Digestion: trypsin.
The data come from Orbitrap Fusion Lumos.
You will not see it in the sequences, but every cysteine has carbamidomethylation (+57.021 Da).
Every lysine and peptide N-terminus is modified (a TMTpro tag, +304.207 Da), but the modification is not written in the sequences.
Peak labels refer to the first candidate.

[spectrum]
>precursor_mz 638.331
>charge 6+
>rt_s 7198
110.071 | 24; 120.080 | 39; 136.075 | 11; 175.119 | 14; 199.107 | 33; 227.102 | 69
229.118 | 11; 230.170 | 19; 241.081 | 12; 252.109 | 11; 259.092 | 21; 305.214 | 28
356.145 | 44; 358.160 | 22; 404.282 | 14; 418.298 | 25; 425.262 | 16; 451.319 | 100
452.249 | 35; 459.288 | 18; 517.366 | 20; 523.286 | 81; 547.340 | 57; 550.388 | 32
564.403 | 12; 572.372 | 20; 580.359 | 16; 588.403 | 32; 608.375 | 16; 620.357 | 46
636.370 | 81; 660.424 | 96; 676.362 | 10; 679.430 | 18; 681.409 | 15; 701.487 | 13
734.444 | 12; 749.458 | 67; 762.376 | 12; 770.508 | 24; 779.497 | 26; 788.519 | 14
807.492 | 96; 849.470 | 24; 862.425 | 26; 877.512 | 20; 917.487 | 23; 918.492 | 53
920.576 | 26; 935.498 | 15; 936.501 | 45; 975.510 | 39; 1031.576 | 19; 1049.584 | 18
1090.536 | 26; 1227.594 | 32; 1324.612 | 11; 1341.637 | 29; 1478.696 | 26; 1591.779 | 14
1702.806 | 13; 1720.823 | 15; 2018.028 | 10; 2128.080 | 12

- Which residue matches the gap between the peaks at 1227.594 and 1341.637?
  Delta = 114.043; match: asparagine (N) (residue mass 114.043).

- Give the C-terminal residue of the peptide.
  Arginine (R).

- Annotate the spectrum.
  immonium H: 110.071
y1: 175.119
cleaved tag: 305.214
int VEE: 358.160
y3: 425.262
b1: 452.249
b2-CH4SO: 459.288
b2: 523.286
b3-CH4SO: 572.372
a3: 608.375
b3: 636.370
y5: 676.362
b4: 749.458
y7: 862.425
b5: 877.512
y8: 975.510
y9: 1090.536
y10: 1227.594
y11-NH3: 1324.612
y11: 1341.637
y12: 1478.696
y13: 1591.779
y14-H2O: 1702.806
y14: 1720.823
y17: 2018.028
y18-H2O: 2128.080

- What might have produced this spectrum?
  {"M(ox)ALIQMGSVEEAVQALIELHNHDLGENHHLR": 0.99}

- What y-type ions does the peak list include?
  y1, y3, y5, y7, y8, y9, y10, y11, y12, y13, y14 and y17.

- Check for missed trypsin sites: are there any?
  Missed sites: 0.